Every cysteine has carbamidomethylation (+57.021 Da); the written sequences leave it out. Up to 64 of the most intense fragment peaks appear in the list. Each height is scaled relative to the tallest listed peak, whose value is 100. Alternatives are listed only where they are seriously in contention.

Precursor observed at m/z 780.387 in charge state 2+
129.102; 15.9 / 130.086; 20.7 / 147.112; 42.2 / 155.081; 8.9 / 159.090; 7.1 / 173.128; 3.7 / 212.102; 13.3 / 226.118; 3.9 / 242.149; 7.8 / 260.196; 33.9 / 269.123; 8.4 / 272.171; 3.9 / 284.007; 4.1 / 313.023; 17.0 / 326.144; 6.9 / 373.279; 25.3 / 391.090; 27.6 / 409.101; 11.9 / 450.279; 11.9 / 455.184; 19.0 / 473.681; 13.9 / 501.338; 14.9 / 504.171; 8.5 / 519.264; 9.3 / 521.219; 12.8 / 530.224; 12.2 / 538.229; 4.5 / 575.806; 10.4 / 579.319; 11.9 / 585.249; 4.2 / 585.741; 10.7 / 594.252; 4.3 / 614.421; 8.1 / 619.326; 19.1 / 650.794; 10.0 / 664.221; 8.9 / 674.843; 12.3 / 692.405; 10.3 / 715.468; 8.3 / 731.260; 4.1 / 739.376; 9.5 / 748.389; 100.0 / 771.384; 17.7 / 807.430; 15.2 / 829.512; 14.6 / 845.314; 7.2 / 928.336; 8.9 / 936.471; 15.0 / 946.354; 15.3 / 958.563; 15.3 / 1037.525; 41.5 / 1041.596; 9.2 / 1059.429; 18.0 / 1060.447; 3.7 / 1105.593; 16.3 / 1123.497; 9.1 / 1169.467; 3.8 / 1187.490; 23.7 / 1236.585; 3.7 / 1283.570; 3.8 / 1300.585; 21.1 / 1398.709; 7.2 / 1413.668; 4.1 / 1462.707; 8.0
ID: PGGGGEM[Oxidation]ENTLQLIK
Estimated confidence: almost certain, 99%
Molecular formula: C65H110N18O24S
Calculated monoisotopic mass: 1558.7661 Da
Explained intensity: 63%
Protein match: Olfactomedin-like protein 3 (OLFML3, Q9NRN5)
Peak labels: y1 = 147.112, y2 = 260.196, y3 = 373.279, y4 = 501.338, y5 = 614.421, y6 = 715.468, y7 = 829.512, y8 = 958.563, y9 = 1105.593, y12^2+ = 674.843, y14 = 1462.707, b2 = 155.081, b3 = 212.102, b4 = 269.123, b5 = 326.144, b6 = 455.184, b8 = 731.260, b9 = 845.314, b10 = 946.354, b11 = 1059.429, b12 = 1187.490, b13 = 1300.585, b14 = 1413.668, y1-18 = 129.102, y1-17 = 130.086, y9-64 = 1041.596, y14-64 = 1398.709, b10-18 = 928.336, b12-64 = 1123.497, b12-18 = 1169.467, b13-64 = 1236.585, b13-17 = 1283.570, p-64^2+ = 748.389, p-18^2+ = 771.384, internal LQ = 242.149

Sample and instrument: Origin (species): Homo sapiens. The protease used was trypsin. Fragmented by HCD.